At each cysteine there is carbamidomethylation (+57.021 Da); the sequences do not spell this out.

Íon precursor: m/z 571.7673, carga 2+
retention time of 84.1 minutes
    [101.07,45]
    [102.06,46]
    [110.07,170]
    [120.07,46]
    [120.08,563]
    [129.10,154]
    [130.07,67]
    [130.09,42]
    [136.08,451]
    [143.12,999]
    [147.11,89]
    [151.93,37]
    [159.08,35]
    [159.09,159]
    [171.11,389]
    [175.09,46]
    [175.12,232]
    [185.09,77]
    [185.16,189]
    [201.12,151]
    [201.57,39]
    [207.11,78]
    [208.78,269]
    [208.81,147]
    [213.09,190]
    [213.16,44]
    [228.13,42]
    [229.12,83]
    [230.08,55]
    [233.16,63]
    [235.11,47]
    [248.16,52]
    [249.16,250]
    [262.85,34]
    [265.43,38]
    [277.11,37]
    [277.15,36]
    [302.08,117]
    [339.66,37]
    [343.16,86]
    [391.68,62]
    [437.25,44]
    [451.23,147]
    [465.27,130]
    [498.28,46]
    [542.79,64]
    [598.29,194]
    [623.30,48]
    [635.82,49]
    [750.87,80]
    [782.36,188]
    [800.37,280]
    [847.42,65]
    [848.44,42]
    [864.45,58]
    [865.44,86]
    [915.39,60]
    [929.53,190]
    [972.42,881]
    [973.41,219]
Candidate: AVGDW[+15.9949]FFER
Estimated probability: 0.90
PTMs: oxidation on W5; Chemical formula: C54H71N13O15; Error: +0.7 ppm; Matched intensity: 50%; Cleavages seen: 6 of 8
Peak identities:
175.12	y_1
451.23	y_3
598.29	y_4
800.37	y_5
915.39	y_6
972.42	y_7
171.11	b_2
228.13	b_3
343.16	b_4
782.36	y_5-H2O
391.68	y_5-H2O++
143.12	a_2
277.11	int. FE
102.06	Imm-E
120.08	Imm-F
159.09	Imm-W

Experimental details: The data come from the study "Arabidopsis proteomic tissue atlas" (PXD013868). Organism of origin: Arabidopsis thaliana. Sample details: strain: Columbia-0; genotype: wild type. Digestion protease: trypsin. The mass spectrometer used was Q Exactive HF, with HCD as the fragmentation method.